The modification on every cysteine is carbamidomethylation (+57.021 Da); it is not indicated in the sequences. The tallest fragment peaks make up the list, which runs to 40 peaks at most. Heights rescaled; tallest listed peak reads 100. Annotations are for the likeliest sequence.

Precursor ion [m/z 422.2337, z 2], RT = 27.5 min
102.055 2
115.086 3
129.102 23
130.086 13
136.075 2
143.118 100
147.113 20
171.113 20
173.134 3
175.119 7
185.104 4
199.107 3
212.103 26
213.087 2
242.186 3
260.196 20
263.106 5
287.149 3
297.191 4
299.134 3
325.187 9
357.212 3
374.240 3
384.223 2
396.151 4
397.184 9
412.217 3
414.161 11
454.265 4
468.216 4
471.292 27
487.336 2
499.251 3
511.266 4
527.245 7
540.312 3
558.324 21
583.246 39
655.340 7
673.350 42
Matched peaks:
  129.10 y1-H2O
  130.09 y1-NH3
  143.12 a2
  147.11 y1
  171.11 b2
  212.10 int(PN)
  242.19 y2-H2O
  260.20 y2
  299.13 int(SPN)
  325.19 int(PNI)
  357.21 y3-NH3
  374.24 y3
  412.22 int(SPNI)
  414.16 int(DSPN)
  454.27 y4-NH3
  471.29 y4
  540.31 y5-H2O
  558.32 y5
  655.34 y6-H2O
  673.35 y6
Possible sequences:
- AVDSPNIK	very strong
Mods: none
Molecular formula: C36H62N10O13
Intensity explained: 76%
Cleavages seen: 6 of 7
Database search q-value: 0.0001
Species: Homo sapiens
Neutral mass: 842.453 Da
Stretches of unproven order: A1-V2

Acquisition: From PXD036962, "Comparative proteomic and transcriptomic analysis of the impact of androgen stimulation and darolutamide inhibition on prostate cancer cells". The biological source of the sample is Homo sapiens. Sample details: strain: VCaP; material: prostate cancer cell line. Enzyme: trypsin. Note that the data were acquired on Q Exactive Plus with HCD fragmentation.